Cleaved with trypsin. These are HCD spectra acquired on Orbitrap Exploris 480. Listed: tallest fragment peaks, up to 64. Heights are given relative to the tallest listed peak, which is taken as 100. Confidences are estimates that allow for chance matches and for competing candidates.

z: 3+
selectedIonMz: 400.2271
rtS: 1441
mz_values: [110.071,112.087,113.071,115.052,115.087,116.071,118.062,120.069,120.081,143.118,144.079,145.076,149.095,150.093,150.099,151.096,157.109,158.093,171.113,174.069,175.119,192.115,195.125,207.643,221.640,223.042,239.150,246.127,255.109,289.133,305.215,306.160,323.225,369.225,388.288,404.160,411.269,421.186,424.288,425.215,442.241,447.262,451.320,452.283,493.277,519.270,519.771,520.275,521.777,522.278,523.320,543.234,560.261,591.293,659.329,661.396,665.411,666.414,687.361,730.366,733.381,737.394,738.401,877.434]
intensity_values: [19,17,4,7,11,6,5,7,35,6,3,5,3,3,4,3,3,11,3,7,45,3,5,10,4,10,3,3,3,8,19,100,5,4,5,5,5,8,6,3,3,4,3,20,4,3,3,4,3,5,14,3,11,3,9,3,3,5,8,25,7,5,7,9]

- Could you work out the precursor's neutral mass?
  The expression (m/z − 1.00728) × 3 evaluates to 1197.659 Da.

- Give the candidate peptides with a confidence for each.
  (+304.21)-FAVRDMR
How sure: 0.99

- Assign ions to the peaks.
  {"306.160": "y(2)", "175.119": "y(1)", "120.081": "imm(F)", "730.366": "y(6)-NH3", "452.283": "b(1)", "305.215": "tag ion", "112.087": "imm(R-NH3)", "523.320": "b(2)", "560.261": "y(4)-NH3", "158.093": "y(1)-NH3", "659.329": "y(5)-NH3", "289.133": "y(2)-NH3", "421.186": "y(3)", "143.118": "internal AV-CO", "424.288": "a(1)", "404.160": "y(3)-NH3", "447.262": "b(5)(2+)", "171.113": "internal AV", "157.109": "y(1)-H2O", "442.241": "internal AVRD"}

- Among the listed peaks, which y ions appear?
  y1, y2 and y3.